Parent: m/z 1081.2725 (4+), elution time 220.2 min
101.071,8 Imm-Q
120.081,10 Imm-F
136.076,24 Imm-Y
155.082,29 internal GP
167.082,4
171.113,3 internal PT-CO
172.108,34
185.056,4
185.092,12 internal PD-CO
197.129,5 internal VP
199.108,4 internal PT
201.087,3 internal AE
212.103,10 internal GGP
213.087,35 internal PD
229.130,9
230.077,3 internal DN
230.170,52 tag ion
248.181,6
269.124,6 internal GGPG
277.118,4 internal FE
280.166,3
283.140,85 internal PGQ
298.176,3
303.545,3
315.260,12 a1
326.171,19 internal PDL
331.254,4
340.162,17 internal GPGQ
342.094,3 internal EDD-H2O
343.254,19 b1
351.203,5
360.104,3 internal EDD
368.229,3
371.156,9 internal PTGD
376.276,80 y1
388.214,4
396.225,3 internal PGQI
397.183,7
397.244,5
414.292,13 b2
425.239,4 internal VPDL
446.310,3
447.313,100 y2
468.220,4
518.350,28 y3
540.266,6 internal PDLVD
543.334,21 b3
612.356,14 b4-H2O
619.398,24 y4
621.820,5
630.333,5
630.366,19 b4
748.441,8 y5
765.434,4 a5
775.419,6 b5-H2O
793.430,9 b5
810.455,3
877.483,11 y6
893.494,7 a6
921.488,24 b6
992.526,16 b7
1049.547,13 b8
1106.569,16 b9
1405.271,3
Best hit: (+229.16)-IAESYQAGGPGQIPTGDAEDDEDVPDLVDNFEETAAK(+229.16) - 0.90
Modifications: a TMT 6/10/11-plex tag on the N-terminus and a TMT 6/10/11-plex tag on K37 | Monoisotopic mass: 4321.0440 Da | Cleavages seen: 15 of 36 | Source protein: Nascent polypeptide-associated complex subunit beta (EMIHUDRAFT_438269, R1DCP8) | Observed mass: 4321.061 Da

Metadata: This sample is of Emiliania huxleyi origin. Peptides were generated by digestion with trypsin. The measurements used Q Exactive HF as the mass spectrometer and HCD for fragmentation.